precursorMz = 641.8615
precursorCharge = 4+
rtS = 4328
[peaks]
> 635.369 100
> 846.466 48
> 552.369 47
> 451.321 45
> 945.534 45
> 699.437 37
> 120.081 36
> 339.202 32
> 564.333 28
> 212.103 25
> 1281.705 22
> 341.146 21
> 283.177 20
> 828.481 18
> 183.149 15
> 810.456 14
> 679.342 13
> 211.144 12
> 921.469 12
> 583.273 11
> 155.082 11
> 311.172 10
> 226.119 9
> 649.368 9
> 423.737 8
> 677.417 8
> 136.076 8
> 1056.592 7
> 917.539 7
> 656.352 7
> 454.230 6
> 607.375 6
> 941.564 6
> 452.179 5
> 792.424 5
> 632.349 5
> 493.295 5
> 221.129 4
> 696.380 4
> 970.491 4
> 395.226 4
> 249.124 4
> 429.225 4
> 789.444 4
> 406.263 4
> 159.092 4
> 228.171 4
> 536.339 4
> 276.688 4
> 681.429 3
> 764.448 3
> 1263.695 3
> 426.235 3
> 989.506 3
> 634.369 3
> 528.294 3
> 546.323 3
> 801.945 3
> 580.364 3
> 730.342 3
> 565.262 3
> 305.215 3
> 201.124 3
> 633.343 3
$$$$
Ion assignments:
ion	m/z
y1+	451.321
y2+	552.369
y2++	276.688
y3+	699.437
y4+	828.481
y5+	941.564
y6+	1056.592
y8+	1281.705
y11++	810.456
b1+	406.263
b2+	493.295
b3+	564.333
b4+	635.369
b6+	789.444
b7+	846.466
b8+	945.534
y3-H2O+	681.429
y8-H2O+	1263.695
y8-H2O++	632.349
y9-H2O++	696.380
y11-NH3++	801.945
b3-H2O+	546.323
a3+	536.339
a4+	607.375
a8+	917.539
int(PG)	155.082
int(PL-CO)	183.149
int(PL)	211.144
int(PGG)	212.103
int(FT-CO)	221.129
int(QP)	226.119
int(FT)	249.124
int(PGGV)	311.172
int(PLQ)	339.202
int(PQD)	341.146
int(PQDL)	454.230
int(PQDLE)	583.273
int(PLQPQD)	679.342
int(PQDLEF)	730.342
immonium F	120.081
whole tag	305.215
Possible peptides:
* [+304.2071]-TSAAPGGVPLQPQDLEFTK[+304.2071] (secure)
Modifications: a TMTpro tag on the N-terminus and a TMTpro tag on K19; Molecular formula: C103[13C]14H188N24[15N]4O35; Calculated monoisotopic mass: 2563.4143 Da; Matched intensity: 84%; Bond coverage: 14 of 18; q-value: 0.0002; Organism: Mus musculus; Neutral mass: 2563.417 Da; Order not shown by the fragments: P5-G6, P9-Q11, P12-Q13

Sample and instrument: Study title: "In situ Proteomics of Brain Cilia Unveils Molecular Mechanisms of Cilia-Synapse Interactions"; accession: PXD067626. The analysed material came from Mus musculus. Experimental condition: extract: streptavidin-enriched biotinylated proteins; fraction: fraction 6. Proteolysis was carried out with trypsin. Fragmented using HCD.